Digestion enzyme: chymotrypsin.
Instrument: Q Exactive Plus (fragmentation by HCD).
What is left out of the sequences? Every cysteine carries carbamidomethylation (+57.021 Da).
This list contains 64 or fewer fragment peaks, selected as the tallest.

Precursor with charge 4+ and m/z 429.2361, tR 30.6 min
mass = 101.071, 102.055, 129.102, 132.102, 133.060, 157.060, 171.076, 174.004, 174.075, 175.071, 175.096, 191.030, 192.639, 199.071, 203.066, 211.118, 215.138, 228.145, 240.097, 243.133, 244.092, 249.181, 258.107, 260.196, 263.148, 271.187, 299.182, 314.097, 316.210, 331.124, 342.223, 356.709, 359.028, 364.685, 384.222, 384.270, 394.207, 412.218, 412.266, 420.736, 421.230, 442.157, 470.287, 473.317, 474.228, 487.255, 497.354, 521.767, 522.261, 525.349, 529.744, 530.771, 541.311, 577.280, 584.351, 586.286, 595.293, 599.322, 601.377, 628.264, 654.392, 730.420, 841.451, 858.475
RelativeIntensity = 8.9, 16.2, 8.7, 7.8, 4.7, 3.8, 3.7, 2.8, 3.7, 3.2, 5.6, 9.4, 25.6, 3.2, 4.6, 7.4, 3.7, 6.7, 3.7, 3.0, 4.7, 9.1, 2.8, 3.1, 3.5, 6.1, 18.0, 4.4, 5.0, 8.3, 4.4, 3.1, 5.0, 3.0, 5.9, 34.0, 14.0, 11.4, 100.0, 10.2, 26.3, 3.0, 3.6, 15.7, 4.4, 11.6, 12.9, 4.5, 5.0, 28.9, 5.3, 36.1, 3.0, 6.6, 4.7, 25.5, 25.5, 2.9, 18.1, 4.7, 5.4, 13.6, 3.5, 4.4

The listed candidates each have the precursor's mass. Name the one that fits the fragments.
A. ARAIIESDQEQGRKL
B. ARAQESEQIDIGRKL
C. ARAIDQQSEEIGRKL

Best fit: A
Matching b and y ions: 14 for A, 5 for B and 6 for C.

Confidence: 99%
Interpreted peaks: 132.102: y1, 260.196: y2, 473.317: y4, 601.377: y5, 730.420: y6, 858.475: y7, 487.255: y8++, 530.771: y9++, 595.293: y10++, 228.145: b2, 299.182: b3, 412.266: b4, 525.349: b5, 654.392: b6, 584.351: y5-NH3, 356.709: y6-H2O++, 841.451: y7-NH3, 420.736: y7-H2O++, 421.230: y7-NH3++, 521.767: y9-H2O++, 522.261: y9-NH3++, 586.286: y10-H2O++, 211.118: b2-NH3, 271.187: a3, 384.270: a4, 497.354: a5, 175.071: internal-SD-CO, 203.066: internal-SD, 215.138: internal-IE-CO, 240.097: internal-QE-H2O, 243.133: internal-IE, 244.092: internal-DQ, 258.107: internal-QE, 331.124: internal-SDQ, 342.223: internal-GRK, 101.071: imm(Q), 102.055: imm(E)